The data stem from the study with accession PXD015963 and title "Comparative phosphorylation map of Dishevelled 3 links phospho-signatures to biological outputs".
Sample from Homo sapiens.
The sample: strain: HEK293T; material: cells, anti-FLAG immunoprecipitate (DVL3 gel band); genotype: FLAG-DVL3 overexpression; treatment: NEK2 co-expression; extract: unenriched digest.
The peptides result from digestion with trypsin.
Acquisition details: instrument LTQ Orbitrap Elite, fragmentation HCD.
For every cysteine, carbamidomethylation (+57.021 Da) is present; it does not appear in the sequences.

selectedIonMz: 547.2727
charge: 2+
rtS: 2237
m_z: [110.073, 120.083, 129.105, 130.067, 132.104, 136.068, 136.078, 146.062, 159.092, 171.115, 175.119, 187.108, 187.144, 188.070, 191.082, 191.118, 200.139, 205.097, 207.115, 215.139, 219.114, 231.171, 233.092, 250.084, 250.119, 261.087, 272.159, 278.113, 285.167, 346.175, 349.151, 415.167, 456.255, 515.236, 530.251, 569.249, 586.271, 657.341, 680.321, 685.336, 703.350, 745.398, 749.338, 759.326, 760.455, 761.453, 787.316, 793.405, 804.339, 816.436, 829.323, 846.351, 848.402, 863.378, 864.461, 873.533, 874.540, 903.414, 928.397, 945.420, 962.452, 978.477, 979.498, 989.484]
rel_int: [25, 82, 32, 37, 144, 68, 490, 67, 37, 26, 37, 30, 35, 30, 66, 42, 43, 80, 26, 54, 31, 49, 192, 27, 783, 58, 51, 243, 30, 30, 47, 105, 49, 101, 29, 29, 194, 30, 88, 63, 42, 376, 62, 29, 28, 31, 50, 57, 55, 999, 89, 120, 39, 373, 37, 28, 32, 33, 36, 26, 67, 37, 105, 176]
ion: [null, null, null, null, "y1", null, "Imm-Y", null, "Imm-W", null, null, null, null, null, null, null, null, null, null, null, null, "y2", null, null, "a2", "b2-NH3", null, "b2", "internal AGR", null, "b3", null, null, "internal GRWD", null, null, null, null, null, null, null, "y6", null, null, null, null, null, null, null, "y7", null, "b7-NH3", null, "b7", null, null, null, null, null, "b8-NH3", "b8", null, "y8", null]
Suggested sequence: NYAGRWDVL (fairly high)
Backbone bonds with an ion: 5 of 8
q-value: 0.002
Protein: Heterogeneous nuclear ribonucleoprotein U-like protein 1 (HNRNPUL1, Q9BUJ2)
Taxon: Homo sapiens
Observed mass: 1092.531 Da